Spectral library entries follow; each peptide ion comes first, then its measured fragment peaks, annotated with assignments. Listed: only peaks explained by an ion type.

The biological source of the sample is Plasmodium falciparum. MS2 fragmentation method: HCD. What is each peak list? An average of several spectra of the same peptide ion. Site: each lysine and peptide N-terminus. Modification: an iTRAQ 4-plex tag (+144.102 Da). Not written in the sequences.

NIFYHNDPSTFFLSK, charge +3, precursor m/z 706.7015
• 110.072 985 <immonium H>
• 136.076 556 <immonium Y>
• 145.109 428 <tag ion>
• 157.098 89 <int. PS-28>
• 167.082 72 <int. PS-18>
• 183.113 63 <int. LS-18>
• 185.093 73 <int. PS>
• 201.124 102 <int. LS>
• 213.088 50 <int. DP>
• 221.130 102 <int. TF-28>
• 230.079 65 <int. ND>
• 233.166 110 <int. IF-28>
• 249.125 96 <int. TF>
• 252.110 93 <int. HN>
• 259.153 278 <b1>
• 261.160 74 <int. IF>
• 267.150 56 <int. FF-28>
• 291.216 988 <y1>
• 295.146 65 <int. FF>
• 301.131 69 <int. YH>
• 344.243 100 <a2>
• 360.238 49 <y2-18>
• 367.138 190 <int. HND>
• 372.238 355 <b2>
• 378.248 976 <y2>
• 410.219 215 <b5^2>
• 467.241 242 <b6^2>
• 491.337 545 <y3>
• 515.749 64 <b7-18^2>
• 516.242 224 <b7-17^2>
• 519.307 645 <b3>
• 524.754 1000 <b7^2>
• 530.201 79 <int. YHND>
• 573.281 57 <b8^2>
• 607.791 65 <b9-18^2>
• 638.403 505 <y4>
• 654.376 192 <a4>
• 658.315 110 <b10-18^2>
• 682.372 493 <b4>
• 785.472 229 <y5>
• 791.437 48 <a5>
• 819.432 65 <b5>
• 886.521 130 <y6>
• 933.476 62 <b6>
• 973.553 85 <y7>
• 1048.501 108 <b7>
• 1070.606 210 <y8>
Confidence in the match: very strong, 99%

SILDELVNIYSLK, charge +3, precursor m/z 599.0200
• 136.076 649 <immonium Y>
• 145.108 163 <tag ion>
• 291.216 950 <y1>
• 345.228 91 <b2>
• 404.300 458 <y2>
• 458.310 176 <b3>
• 491.333 627 <y3>
• 573.339 438 <b4>
• 636.388 89 <y4-18>
• 654.396 858 <y4>
• 702.381 1000 <b5>
• 767.483 103 <y5>
• 815.464 802 <b6>
• 881.523 176 <y6>
• 914.534 214 <b7>
• 1028.582 144 <b8>
Confidence in the match: very strong, 99%

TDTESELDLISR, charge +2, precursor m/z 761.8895
• 145.109 60 <tag ion>
• 158.092 56 <y1-17>
• 175.118 51 <y1>
• 183.112 57 <int. IS-18>
• 201.123 22 <int. IS>
• 218.161 79 <a1>
• 229.118 24 <int. LD>
• 246.156 43 <b1>
• 262.151 24 <y2>
• 375.234 54 <y3>
• 444.221 173 <b3-18>
• 462.231 26 <b3>
• 470.308 34 <y4-18>
• 488.319 1000 <y4>
• 563.279 66 <a4>
• 573.263 67 <b4-18>
• 586.320 33 <y5-17>
• 591.274 310 <b4>
• 603.346 150 <y5>
• 660.296 67 <b5-18>
• 678.309 79 <b5>
• 716.430 172 <y6>
• 752.885 121 <p-18^2>
• 779.354 32 <a6>
• 789.339 54 <b6-18>
• 807.348 129 <b6>
• 845.469 75 <y7>
• 920.434 36 <b7>
• 932.503 245 <y8>
• 1017.450 22 <b8-18>
• 1035.459 139 <b8>
• 1061.544 53 <y9>
• 1162.594 63 <y10>
Confidence in the match: very strong, 99%